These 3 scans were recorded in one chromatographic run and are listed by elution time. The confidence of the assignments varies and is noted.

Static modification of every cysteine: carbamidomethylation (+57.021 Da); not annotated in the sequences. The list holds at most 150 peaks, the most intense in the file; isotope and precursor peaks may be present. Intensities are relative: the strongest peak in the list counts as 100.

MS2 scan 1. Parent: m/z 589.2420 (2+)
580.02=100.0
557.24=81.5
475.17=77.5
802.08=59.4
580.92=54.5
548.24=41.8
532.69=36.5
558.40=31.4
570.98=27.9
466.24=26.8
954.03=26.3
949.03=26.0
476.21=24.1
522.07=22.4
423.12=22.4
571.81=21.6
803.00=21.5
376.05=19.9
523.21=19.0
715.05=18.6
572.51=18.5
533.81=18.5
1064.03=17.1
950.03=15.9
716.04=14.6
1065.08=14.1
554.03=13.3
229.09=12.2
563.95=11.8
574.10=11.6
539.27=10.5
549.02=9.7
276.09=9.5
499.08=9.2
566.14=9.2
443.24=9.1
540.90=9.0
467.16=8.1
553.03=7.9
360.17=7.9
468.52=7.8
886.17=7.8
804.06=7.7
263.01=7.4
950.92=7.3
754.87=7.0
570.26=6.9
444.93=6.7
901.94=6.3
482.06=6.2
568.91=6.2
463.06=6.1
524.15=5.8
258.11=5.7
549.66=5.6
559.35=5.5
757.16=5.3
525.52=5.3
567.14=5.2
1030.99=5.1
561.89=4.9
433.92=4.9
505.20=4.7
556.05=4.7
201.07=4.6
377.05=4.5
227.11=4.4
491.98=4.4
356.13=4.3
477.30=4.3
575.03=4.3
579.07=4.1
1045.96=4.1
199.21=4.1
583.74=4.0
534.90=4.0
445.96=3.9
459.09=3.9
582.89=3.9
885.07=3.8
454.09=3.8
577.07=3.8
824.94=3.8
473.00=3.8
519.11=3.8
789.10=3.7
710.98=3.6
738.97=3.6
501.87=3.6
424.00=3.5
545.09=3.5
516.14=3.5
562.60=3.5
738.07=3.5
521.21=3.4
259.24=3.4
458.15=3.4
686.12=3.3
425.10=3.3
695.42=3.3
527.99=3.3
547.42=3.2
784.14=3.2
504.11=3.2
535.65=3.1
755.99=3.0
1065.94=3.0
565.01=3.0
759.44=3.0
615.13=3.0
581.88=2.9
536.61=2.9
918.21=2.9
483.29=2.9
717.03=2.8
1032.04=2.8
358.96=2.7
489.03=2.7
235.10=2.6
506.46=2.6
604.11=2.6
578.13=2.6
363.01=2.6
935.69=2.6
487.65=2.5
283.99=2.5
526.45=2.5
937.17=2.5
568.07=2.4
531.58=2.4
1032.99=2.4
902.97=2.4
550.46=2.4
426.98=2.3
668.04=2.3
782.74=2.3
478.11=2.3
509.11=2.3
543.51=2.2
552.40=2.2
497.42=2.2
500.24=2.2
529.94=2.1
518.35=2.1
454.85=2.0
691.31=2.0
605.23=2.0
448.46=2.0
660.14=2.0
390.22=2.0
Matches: {"IDM[+15.9949]SEYM[+15.9949]EK": "85%"}
Peak assignments:
y2 276.09
y3 423.12
y5 715.05
y6 802.08
y7 949.03
y7++ 475.17
y8 1064.03
y8++ 532.69
b2 229.09
b3 376.05
b4 463.06
b4-H2O 444.93
b5-H2O 574.10
precursor-H2O++ 580.02
b3 M+1 377.05
y3 M+1 424.00
b5-H2O M+1 575.03
y6 M+1 803.00
y7 M+1 950.03
y8 M+1 1065.08

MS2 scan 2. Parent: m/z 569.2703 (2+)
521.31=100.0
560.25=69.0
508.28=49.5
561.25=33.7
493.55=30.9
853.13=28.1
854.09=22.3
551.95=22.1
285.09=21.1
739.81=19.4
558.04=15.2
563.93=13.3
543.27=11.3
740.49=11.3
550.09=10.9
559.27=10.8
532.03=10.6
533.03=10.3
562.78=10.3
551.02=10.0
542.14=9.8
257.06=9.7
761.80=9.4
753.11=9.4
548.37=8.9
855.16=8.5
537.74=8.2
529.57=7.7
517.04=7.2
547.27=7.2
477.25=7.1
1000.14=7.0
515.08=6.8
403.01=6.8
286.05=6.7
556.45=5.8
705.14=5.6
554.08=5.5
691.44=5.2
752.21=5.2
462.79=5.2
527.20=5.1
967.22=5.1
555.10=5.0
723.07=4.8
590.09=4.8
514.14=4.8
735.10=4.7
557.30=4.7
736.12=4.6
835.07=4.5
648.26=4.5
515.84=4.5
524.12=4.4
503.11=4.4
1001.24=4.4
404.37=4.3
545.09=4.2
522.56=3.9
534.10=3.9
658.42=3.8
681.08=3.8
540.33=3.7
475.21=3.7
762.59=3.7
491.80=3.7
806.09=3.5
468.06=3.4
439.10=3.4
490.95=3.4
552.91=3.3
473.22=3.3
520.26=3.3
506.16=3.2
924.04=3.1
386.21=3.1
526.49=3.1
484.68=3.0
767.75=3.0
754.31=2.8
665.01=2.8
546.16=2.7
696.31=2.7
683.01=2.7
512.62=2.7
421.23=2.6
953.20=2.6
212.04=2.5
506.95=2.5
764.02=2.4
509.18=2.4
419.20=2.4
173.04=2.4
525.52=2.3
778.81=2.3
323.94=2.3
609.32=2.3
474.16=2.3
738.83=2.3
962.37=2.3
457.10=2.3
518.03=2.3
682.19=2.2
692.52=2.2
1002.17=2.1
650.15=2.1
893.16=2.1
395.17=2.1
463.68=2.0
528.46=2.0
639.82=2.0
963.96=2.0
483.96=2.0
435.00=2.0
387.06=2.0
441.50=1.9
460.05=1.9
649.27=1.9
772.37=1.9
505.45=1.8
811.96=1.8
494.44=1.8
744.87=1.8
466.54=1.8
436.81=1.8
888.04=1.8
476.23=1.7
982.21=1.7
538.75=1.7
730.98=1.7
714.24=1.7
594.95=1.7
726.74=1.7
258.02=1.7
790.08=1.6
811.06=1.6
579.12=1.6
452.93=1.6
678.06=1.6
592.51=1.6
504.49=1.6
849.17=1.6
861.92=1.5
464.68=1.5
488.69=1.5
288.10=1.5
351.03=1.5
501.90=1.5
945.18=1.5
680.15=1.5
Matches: {"HFTAYDLDR": "30%"}
Peak assignments:
b2 285.09
a2 257.06
precursor-H2O++ 560.25

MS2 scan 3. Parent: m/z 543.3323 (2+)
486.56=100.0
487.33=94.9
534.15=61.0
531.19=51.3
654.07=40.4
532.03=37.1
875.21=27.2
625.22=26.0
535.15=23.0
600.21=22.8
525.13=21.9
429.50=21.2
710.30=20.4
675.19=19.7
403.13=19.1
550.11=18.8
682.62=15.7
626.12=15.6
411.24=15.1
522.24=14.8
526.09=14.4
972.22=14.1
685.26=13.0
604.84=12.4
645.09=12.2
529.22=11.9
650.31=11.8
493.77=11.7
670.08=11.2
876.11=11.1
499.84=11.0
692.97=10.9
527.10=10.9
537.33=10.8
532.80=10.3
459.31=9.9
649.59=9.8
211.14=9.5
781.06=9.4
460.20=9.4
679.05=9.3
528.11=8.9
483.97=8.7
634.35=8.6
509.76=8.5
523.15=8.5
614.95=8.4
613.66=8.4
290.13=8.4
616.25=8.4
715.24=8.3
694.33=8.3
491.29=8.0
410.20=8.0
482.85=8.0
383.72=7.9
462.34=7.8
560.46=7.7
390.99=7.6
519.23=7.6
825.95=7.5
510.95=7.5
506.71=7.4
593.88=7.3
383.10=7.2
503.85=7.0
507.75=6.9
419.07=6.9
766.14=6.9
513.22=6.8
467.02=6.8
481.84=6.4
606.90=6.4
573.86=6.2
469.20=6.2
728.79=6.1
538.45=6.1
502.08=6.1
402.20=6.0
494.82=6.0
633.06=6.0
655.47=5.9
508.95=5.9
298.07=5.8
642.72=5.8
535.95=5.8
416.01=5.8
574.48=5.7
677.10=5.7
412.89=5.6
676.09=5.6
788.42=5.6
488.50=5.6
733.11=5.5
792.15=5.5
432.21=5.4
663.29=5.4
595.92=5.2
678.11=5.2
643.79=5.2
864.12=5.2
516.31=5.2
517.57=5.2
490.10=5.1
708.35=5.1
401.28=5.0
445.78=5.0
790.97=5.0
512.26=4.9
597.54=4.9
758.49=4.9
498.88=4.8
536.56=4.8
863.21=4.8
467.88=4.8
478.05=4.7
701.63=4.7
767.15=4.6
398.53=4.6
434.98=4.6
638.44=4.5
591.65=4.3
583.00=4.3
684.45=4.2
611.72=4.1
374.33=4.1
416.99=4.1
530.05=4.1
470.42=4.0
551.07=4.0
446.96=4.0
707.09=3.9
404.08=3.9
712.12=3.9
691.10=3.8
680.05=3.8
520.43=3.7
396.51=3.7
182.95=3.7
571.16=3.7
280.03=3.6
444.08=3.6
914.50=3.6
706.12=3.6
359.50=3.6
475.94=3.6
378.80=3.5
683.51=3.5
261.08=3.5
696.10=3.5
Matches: {"IPSITSLINK": "70%"}
Peak assignments:
y2 261.08
y6 675.19
y8 875.21
y9 972.22
y9++ 486.56
b2 211.14
b3 298.07
b4 411.24
b5 512.26
b3-H2O 280.03
b7-H2O 694.33
a2 182.95
a4 383.10
precursor-H2O++ 534.15
y6 M+1 676.09
y8 M+1 876.11

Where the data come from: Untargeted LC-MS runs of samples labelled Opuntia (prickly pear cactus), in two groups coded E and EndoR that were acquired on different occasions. Protein digestion was performed with trypsin. Ion dissociation was performed by CID. The fragment scans are low resolution (about ±0.5 m/z).